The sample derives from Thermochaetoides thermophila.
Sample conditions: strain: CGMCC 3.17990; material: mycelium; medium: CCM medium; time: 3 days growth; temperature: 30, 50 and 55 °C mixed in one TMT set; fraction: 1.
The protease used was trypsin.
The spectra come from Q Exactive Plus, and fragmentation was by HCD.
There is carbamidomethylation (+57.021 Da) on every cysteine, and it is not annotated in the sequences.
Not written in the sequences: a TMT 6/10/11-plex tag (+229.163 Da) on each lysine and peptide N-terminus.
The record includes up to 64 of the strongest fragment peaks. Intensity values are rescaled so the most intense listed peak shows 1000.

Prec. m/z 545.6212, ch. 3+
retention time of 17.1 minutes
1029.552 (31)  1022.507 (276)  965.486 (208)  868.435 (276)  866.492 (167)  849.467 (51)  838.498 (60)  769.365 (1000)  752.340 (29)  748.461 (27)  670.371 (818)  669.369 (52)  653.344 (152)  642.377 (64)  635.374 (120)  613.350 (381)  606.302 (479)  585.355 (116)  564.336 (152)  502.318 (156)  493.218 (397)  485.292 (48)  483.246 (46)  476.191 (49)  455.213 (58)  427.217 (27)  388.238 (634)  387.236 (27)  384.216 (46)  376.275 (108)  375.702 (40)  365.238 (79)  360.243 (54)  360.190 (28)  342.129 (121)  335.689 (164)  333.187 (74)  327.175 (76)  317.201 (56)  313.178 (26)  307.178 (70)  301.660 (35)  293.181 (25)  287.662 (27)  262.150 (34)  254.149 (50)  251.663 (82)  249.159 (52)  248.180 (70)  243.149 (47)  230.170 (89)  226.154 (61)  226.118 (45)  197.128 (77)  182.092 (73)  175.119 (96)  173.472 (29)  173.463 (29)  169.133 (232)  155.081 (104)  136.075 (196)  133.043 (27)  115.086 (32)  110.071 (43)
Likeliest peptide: SAPQGPVYLCASR (0.99)
Modified residues: only the fixed ones | Calculated monoisotopic mass: 1633.8449 Da | Share of listed intensity explained: 77% | Bond coverage: 12 of 12 | Protein match: Putative thiamin pyrophosphate binding protein (CTHT_0021400, G0S3I7) | Protein's organism: Chaetomium thermophilum | Neutral mass: 1633.842 Da
Assignments:
- 769.365: y6
- 670.371: b5
- 388.238: b2
- 606.302: y5
- 493.218: y4
- 613.350: b4
- 868.435: y7
- 1022.507: y9
- 169.133: internal PV-CO
- 965.486: y8
- 136.075: immonium Y
- 866.492: b7
- 653.344: b5-NH3
- 585.355: a4
- 155.081: internal GP
- 175.119: y1
- 230.170: cleaved tag
- 197.128: internal PV
- 333.187: y3
- 642.377: a5
- 838.498: a7
- 317.201: b1
- 360.243: a2
- 849.467: b7-NH3
- 254.149: internal GPV
- 476.191: y4-NH3
- 485.292: b3
- 483.246: y8 2+
- 226.118: internal PQ
- 262.150: y2
- 1029.552: b8
- 752.340: y6-NH3
- 360.190: internal PVY
- 133.043: immonium C(cam)